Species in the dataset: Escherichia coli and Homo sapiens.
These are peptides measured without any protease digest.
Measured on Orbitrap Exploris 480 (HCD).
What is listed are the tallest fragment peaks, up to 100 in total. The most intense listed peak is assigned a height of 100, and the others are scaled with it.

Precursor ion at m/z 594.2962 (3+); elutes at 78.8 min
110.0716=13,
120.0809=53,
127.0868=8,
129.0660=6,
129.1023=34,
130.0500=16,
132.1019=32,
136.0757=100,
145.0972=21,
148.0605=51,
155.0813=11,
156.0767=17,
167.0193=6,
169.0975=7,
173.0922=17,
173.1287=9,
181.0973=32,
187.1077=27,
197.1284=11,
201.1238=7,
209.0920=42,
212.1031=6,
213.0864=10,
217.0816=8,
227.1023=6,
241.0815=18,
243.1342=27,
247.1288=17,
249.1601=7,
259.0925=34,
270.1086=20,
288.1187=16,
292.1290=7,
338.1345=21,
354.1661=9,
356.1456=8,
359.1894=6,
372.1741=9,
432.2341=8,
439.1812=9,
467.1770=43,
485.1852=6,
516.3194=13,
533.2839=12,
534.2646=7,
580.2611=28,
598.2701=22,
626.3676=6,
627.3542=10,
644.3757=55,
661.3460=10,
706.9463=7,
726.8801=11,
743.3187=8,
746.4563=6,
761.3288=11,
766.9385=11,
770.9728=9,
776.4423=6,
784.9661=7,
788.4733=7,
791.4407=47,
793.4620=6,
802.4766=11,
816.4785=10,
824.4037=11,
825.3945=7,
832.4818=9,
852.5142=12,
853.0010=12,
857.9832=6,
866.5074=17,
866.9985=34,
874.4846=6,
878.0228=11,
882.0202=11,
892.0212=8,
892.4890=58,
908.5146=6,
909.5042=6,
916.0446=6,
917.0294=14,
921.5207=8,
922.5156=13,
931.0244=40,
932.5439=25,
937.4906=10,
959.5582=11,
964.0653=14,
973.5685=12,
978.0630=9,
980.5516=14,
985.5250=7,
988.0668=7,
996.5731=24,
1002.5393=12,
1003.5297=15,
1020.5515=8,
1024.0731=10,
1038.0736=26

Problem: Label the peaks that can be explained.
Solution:
- 148.0605: y1 +E
- 247.1288: y2 +V
- 516.3194: y4 +RI
- 644.3757: y5 +Q
- 791.4407: y6 +F
- 892.4890: y7 +T
- 1020.5515: y8 +Q
- 227.1023: b2 +EP
- 356.1456: b3 +E
- 485.1852: b4 +E
- 598.2701: b5 +L
- 761.3288: b6 +Y
- 130.0500: y1-18
- 626.3676: y5-18
- 627.3542: y5-17
- 874.4846: y7-18
- 1002.5393: y8-18
- 1003.5297: y8-17
- 209.0920: b2-18
- 338.1345: b3-18
- 467.1770: b4-18
- 580.2611: b5-18
- 743.3187: b6-18
- 241.0815: int(EE-18)
- 243.1342: int(EL)
- 259.0925: int(EE)
- 292.1290: int(YQ)
- 354.1661: int(EEL-18)
- 372.1741: int(EEL)
- 432.2341: int(FQR)
- 533.2839: int(TFQR)
- 120.0809: Imm-F
- 136.0757: Imm-Y

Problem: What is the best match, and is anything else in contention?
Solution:
- EPEELYQTFQRIVE	99%

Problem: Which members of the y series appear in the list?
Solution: y1, y2, y4, y5, y6, y7 and y8.

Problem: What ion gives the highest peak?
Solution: At m/z 136.0757: Imm-Y, corresponding to the immonium ion of tyrosine.

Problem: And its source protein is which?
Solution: Elongation factor 2 (EEF2, P13639, Homo sapiens), residues 170 to 183.